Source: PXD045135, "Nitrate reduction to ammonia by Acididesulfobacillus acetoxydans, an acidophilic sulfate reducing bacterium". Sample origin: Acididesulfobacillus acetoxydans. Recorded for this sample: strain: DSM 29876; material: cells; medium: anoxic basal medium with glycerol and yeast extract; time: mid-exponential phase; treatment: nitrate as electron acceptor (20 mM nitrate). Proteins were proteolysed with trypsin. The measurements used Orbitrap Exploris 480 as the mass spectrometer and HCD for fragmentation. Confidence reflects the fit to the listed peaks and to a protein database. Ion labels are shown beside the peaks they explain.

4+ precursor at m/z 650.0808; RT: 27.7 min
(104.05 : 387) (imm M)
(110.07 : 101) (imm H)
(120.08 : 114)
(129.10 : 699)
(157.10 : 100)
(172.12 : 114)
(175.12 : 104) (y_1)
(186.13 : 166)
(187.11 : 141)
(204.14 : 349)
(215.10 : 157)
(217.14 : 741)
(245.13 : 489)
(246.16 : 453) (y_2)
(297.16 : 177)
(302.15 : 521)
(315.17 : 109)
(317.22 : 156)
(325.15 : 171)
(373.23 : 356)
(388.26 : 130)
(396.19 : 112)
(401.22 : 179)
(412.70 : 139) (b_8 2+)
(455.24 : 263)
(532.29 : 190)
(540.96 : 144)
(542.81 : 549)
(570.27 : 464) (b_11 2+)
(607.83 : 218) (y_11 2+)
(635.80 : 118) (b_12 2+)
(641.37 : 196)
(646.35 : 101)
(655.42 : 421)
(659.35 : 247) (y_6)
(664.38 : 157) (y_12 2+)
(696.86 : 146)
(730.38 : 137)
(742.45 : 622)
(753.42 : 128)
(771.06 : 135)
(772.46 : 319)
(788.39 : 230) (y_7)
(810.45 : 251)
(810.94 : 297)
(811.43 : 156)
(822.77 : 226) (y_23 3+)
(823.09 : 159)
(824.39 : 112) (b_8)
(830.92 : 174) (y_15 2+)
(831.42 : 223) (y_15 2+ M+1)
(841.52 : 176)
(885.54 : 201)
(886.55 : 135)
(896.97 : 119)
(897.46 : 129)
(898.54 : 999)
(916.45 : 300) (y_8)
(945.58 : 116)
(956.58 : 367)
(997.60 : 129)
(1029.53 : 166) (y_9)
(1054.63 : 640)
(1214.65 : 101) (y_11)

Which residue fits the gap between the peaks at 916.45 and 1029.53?
The residue mass of leucine or isoleucine (L/I) is 113.08, which matches the gap of 113.08.

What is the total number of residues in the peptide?
24 residues in total.

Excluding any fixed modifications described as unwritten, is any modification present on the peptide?
No modification to report.

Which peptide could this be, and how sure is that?
MGVHRGEGISDMIGKIQEGQLDAR
Match confidence: 99%
Other contenders: none in contention
Likely also present: MLGVGVSPGIAIGK (2+), giving y_2 204.14, b_2 245.13, b_3 302.15, y_3 317.22, y_4 388.26, b_4 401.22, y_7 655.42, y_8 742.45, y_9 841.52, y_10 898.54, y_11 997.60, y_12 1054.63